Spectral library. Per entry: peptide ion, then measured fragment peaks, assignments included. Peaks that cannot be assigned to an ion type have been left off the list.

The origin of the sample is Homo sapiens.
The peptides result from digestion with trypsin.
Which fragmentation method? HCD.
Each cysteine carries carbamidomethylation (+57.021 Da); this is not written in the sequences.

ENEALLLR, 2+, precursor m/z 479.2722
[175.119,95] [y1] | [226.082,45] [b2-H2O] | [288.202,56] [y2] | [355.124,44] [b3-H2O] | [401.287,96] [y3]
[426.160,25] [b4-H2O] | [514.370,100] [y4] | [585.408,69] [y5] | [714.448,39] [y6]
Chance of being right: 0.99

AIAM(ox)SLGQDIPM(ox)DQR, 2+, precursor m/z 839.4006
[175.119,30] [y1] | [185.128,17] [b2] | [256.165,20] [b3] | [303.178,44] [y2] | [472.225,24] [b5-H2O]
[598.297,48] [y5-CH4SO] | [662.292,100] [y5] | [890.399,17] [y7] | [1011.482,17] [y9-CH4SO] | [1075.482,45] [y9]
[1188.568,25] [y10]
Chance of being right: 0.99

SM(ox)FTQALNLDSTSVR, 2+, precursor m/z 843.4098
[120.081,82] [F immonium] | [175.119,53] [y1] | [235.075,100] [b2] | [382.142,29] [b3] | [549.293,46] [y5]
[777.413,28] [y7] | [845.420,52] [b8-CH4SO] | [891.452,67] [y8] | [1004.540,53] [y9] | [1075.574,64] [y10]
[1203.636,33] [y11] | [1304.681,33] [y12]
Chance of being right: 0.99